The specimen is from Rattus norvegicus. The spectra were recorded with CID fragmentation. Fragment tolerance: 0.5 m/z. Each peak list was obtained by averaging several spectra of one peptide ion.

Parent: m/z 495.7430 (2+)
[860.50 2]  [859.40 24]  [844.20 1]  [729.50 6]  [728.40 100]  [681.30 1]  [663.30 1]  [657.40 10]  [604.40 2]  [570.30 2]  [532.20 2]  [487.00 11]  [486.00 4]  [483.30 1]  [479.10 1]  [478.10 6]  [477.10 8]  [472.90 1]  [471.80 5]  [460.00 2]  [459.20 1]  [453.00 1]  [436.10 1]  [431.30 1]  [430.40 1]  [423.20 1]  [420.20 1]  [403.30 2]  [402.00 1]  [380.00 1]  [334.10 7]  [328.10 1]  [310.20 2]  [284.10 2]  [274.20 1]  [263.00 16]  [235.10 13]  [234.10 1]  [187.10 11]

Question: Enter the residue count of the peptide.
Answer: It contains 8 residues.

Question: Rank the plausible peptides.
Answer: MMASFLYK (99%)

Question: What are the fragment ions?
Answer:
m/z 235.10: a2
m/z 263.00: b2
m/z 334.10: b3
m/z 487.00: parent-H2O²⁺
m/z 570.30: y4
m/z 657.40: y5
m/z 728.40: y6
m/z 729.50: y6+i
m/z 859.40: y7
m/z 860.50: y7+i

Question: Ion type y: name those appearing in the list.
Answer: y4, y5, y6 and y7.